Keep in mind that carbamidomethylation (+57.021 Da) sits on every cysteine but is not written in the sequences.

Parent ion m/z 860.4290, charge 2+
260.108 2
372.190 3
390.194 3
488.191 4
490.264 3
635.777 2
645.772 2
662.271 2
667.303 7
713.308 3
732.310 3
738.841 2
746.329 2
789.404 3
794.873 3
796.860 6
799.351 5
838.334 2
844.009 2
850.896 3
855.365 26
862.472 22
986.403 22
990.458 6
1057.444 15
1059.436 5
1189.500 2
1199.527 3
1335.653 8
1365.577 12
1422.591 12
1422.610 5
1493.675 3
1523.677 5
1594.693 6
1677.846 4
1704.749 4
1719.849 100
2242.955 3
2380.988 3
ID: AALEMK[hydroxyisobutyryl]EEELVSER
Probability: 40%
Next best: something else - 60%
Precursor neutral mass: 1718.843 Da
What each peak is:
m/z 1719.849: parent+
m/z 1335.653: y10+
m/z 990.458: y8+
m/z 789.404: y12++
m/z 490.264: y4+

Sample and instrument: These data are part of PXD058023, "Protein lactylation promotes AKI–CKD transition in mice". The sample was obtained from Mus musculus. Experimental condition: material: kidney. Cleavage enzyme: trypsin. Instrument = timsTOF Pro. Peaks come from MaxQuant's processed lists, in which most multiply charged fragments are given as 1+.